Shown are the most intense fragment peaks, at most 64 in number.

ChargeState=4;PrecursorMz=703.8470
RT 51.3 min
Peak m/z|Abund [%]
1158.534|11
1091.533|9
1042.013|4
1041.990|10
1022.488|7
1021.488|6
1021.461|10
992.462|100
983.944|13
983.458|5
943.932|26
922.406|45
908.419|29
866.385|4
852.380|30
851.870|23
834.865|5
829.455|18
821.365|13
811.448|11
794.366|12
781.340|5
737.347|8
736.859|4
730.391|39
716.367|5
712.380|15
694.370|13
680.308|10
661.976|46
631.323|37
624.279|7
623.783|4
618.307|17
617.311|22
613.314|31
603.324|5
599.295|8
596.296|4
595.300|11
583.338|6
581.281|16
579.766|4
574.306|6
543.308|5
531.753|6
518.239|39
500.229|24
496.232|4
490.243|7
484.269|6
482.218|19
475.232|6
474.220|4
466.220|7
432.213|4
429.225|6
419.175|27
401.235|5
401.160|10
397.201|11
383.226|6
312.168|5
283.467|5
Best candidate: IVSTTEVVPALDDLNSHVTC[+57.0215]SVYHR (very strong, 99%)
Precursor mass error: -9.7 ppm
Explained intensity: 64%
Backbone bonds with an ion: 16 of 24
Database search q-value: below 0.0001
Neutral mass: 2811.359 Da
What each peak is: 383.226 [b4-H2O+] | 397.201 [internal PALD] | 401.235 [b4+] | 419.175 [internal STTE] | 475.232 [y3+] | 484.269 [b5-H2O+] | 574.306 [y4+] | 579.766 [y9++] | 603.324 [a6+] | 613.314 [b6-H2O+] | 631.323 [b6+] | 661.976 [y17+++] | 680.308 [y11++] | 712.380 [b7-H2O+] | 730.391 [b7+] | 736.859 [y12++] | 794.366 [y13++] | 811.448 [b8-H2O+] | 821.365 [y6+] | 829.455 [b8+] | 851.870 [y14++] | 908.419 [y15++] | 922.406 [y7+] | 943.932 [y16++] | 983.458 [y17-H2O++] | 983.944 [y17-NH3++] | 992.462 [y17++] | 1021.488 [y8+] | 1022.488 [y8+ iso1] | 1042.013 [y18++] | 1091.533 [y19++] | 1158.534 [y9+]

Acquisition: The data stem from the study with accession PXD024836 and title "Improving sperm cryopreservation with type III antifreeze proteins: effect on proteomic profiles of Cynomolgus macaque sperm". The sample: organism: Macaca fascicularis; material: sperm. Digestion enzyme: trypsin. Mass spectrometer used: timsTOF Pro.